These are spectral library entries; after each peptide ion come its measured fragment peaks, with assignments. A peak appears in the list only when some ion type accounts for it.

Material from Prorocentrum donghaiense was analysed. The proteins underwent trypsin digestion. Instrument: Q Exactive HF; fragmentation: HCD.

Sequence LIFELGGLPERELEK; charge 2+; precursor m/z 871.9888
[120.081, 609] = F immonium
[129.102, 369] = y1-H2O
[130.086, 271] = y1-NH3
[147.113, 404] = y1
[171.112, 59] = int(LG)
[199.180, 1000] = a2
[215.139, 86] = int(EL-CO)
[227.175, 981] = b2
[228.135, 98] = int(LGG)
[233.165, 98] = int(IF-CO)
[243.133, 105] = int(EL)
[249.123, 186] = int(FE-CO)
[258.145, 208] = y2-H2O
[261.159, 104] = int(IF)
[276.155, 145] = y2
[277.118, 706] = int(FE)
[374.243, 323] = b3
[389.236, 60] = y3
[390.201, 420] = int(IFE)
[475.291, 157] = a4
[503.286, 438] = b4
[620.844, 66] = y11++
[674.383, 120] = y5
[685.374, 65] = y12++
[730.413, 98] = b7
[754.373, 88] = int(PERELE)
[758.898, 130] = y13++
[900.477, 793] = y7
[1013.563, 104] = y8
[1070.582, 271] = y9
[1109.597, 56] = y10-H2O
[1110.575, 83] = y10-NH3
[1127.604, 974] = y10
[1240.688, 403] = y11
[1369.722, 192] = y12
[1516.797, 243] = y13
[1596.856, 63] = b14
Confidence: 99%

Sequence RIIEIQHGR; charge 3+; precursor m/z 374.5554
[101.071, 445] = Q immonium
[102.055, 349] = E immonium
[110.071, 819] = H immonium
[112.087, 91] = R-NH3 immonium
[158.092, 86] = y1-NH3
[175.118, 480] = y1
[232.140, 403] = y2
[270.190, 129] = b2
[355.281, 84] = a3
[369.199, 620] = y3
[383.275, 389] = b3
[480.230, 415] = y4-NH3
[484.320, 139] = a4
[497.257, 261] = y4
[512.317, 1000] = b4
[597.407, 120] = a5
[625.406, 150] = b5
Confidence: 99%